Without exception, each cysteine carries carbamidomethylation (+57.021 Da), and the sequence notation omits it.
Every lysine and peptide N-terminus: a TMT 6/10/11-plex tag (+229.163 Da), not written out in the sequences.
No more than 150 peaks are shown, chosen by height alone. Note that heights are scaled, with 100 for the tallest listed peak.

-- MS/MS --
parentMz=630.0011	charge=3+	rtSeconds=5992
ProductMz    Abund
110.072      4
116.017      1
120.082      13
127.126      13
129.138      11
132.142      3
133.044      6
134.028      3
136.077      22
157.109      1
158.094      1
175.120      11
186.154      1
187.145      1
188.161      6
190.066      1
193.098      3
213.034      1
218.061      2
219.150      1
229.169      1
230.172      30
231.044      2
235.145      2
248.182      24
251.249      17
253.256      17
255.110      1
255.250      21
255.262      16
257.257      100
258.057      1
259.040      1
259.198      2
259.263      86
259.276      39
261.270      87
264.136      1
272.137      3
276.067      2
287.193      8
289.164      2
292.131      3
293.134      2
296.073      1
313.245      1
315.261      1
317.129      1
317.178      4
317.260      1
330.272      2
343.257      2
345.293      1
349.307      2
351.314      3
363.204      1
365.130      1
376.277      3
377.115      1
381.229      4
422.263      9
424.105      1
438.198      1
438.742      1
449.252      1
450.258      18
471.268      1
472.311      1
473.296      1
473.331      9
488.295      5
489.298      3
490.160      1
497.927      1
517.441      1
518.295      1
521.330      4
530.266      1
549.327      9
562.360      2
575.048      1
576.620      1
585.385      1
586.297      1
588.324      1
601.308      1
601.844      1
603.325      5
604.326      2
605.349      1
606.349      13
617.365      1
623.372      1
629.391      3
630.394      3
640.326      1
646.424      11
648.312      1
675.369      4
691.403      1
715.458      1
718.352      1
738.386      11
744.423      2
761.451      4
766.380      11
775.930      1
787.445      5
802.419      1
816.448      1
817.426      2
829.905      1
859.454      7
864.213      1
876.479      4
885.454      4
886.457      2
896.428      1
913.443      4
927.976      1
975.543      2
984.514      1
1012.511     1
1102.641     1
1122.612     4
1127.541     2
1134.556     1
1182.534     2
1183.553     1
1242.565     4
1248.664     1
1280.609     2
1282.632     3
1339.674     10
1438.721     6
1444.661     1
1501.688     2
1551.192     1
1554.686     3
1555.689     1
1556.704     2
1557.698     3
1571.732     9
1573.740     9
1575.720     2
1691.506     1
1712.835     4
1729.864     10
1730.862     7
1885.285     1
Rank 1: GYVGCFVDDKNR - firm, 99%
Modified residues: only the fixed ones
Elemental formula: C77[13C]8H132N20[15N]2O24S
Error: +5.3 ppm
Share of listed intensity explained: 30%
Neutral mass: 1886.981 Da
Order not shown by the fragments: none
Assigned peaks:
- 120.082: imm(F)
- 127.126: tag reporter
- 129.138: tag reporter
- 133.044: imm(C(cam))
- 136.077: imm(Y)
- 157.109: y1-H2O
- 158.094: y1-NH3
- 175.120: y1
- 230.172: intact tag
- 259.198: a1
- 272.137: y2-NH3
- 287.193: b1
- 289.164: y2
- 317.129: VGC internal
- 365.130: GCF internal
- 381.229: y4++
- 422.263: a2
- 438.742: y5++
- 450.258: b2
- 521.330: a3
- 549.327: b3
- 588.324: DDK internal
- 606.349: b4
- 646.424: y3
- 738.386: a5
- 744.423: y4-NH3
- 761.451: y4
- 766.380: b5
- 859.454: y5-NH3
- 876.479: y5
- 885.454: a6
- 886.457: a6 M+1
- 913.443: b6
- 975.543: y6
- 1012.511: b7
- 1122.612: y7
- 1127.541: b8
- 1242.565: b9
- 1339.674: y9

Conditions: Derived from Mytilus galloprovincialis. Experimental condition: material: oocytes; multiplexed conditions: seawater control, DMSO 1.5 M, ethylene glycol 1.5 M, each cryoprotectant with flash freezing or monitored slow freezing; fraction: 8. Protease: trypsin. Acquisition was done on LTQ Orbitrap Elite.